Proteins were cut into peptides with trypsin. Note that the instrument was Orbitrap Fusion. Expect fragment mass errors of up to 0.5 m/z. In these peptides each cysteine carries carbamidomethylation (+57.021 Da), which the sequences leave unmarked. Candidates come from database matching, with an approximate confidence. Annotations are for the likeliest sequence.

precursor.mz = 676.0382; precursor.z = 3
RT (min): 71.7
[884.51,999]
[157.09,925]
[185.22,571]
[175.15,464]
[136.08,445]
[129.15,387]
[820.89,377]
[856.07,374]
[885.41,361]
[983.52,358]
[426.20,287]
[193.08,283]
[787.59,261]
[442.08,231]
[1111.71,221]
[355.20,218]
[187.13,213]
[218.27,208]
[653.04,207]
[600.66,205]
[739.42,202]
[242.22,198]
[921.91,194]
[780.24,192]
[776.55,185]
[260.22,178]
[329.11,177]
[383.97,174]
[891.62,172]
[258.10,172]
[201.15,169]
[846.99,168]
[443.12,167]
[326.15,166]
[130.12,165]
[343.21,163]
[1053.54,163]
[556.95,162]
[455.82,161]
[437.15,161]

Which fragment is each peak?
175.15: y1 +R
343.21: y3 +PA
787.59: y7
884.51: y8 +P
983.52: y9 +V
1111.71: y10 +K
820.89: y16^2
856.07: y17^2 +A
921.91: y18^2 +M
185.22: b2 +AL
326.15: y3-NH3
846.99: y17-H2O^2
426.20: b5-H2O
157.09: a2 or y1-H2O
885.41: y8 M+1

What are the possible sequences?
ALMAGLASSLKVPSEEVPAR (confidence 0.99)

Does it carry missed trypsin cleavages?
1, after K11.

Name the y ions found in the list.
y1, y3, y7, y8, y9, y10, y16, y17 and y18.